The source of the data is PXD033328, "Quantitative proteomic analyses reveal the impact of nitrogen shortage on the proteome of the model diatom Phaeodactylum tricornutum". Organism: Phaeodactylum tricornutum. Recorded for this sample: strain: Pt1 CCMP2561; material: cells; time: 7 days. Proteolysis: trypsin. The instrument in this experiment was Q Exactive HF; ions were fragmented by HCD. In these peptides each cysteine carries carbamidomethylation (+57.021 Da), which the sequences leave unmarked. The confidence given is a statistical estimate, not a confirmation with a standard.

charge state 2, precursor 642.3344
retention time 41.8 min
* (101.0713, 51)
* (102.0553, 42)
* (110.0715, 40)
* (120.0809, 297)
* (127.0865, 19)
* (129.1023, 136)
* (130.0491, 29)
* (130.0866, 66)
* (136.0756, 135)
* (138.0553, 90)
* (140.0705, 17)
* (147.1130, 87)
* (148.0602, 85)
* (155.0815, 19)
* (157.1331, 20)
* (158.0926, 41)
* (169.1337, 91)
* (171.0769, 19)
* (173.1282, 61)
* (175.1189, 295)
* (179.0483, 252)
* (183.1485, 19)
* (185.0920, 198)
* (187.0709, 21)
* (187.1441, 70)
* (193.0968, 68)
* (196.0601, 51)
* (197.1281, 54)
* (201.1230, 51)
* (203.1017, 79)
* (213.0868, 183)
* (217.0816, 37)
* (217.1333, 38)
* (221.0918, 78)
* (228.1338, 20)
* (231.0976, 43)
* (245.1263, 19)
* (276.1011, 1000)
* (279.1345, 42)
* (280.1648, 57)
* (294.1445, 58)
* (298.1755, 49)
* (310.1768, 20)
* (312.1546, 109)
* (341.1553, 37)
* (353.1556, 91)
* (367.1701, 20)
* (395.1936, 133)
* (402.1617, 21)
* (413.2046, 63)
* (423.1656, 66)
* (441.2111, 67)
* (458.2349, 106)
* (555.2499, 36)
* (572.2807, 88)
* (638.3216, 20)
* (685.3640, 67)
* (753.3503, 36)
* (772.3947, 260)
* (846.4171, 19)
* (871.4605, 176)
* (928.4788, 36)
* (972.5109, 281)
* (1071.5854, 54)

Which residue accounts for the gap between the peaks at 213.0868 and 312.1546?
Observed difference: 99.0678. Matching residue: valine (V). Residue mass: 99.0684.

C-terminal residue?
Arginine [R].

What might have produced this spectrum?
DPVTVSLNPADR
Certainty: 99%

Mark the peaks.
y1 = 175.1189 | y4 = 458.2349 | y5 = 572.2807 | y6 = 685.3640 | y7 = 772.3947 | y8 = 871.4605 | y9 = 972.5109 | y10 = 1071.5854 | b2 = 213.0868 | b3 = 312.1546 | b4 = 413.2046 | y1-NH3 = 158.0926 | y4-NH3 = 441.2111 | y5-NH3 = 555.2499 | b3-H2O = 294.1445 | b4-H2O = 395.1936 | a2 = 185.0920 | internal PVT-H2O = 280.1648 | internal PVT = 298.1755

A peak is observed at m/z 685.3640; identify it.
mz=685.3640; ion=y6; description=the last 6 residues (LNPADR), charge 1+